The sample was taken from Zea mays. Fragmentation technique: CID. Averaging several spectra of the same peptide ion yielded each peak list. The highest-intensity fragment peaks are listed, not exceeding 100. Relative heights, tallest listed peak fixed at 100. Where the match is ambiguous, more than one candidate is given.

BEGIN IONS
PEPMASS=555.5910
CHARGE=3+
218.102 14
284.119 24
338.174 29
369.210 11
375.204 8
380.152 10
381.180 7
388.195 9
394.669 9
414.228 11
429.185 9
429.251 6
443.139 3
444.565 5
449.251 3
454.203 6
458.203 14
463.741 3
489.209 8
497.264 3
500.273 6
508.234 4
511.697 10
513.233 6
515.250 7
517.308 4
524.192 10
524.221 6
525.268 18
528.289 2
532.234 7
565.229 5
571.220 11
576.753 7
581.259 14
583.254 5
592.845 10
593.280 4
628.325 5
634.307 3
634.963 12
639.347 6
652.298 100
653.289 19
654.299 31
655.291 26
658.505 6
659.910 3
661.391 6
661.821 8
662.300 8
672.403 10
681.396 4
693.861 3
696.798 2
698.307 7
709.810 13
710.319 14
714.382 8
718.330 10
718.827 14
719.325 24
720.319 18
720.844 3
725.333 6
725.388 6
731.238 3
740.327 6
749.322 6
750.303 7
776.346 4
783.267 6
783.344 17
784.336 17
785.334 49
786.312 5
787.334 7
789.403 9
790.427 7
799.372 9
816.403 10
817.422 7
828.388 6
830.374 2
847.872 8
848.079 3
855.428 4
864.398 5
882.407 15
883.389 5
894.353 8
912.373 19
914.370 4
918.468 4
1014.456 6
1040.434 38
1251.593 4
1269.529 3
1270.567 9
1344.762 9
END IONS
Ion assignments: y2 +YR (338.174) | y4 +QD (581.259) | y5 +A (652.298) | y6 +M (783.344) | y7 +E (912.373) | y8 +Q (1040.434) | y12 2+ (718.827) | b8 (882.407) | y3-H2O 2+ (218.102) | y7-H2O (894.353) | y12-H2O 2+ (709.810) | b8-H2O (864.398) | int. PAD (284.119) | int. PADLQE (654.299) | int. PADLQE iso1 (655.291) | y12-H2O 2+ iso1 (710.319) | y12 2+ iso1 (719.325) | y6 iso1 (784.336)
Sequence: DIPADLQEMAQDYR
Probability: 0.99
PTMs: none
Calculated monoisotopic mass: 1663.7512 Da
Backbone bonds with an ion: 7 of 13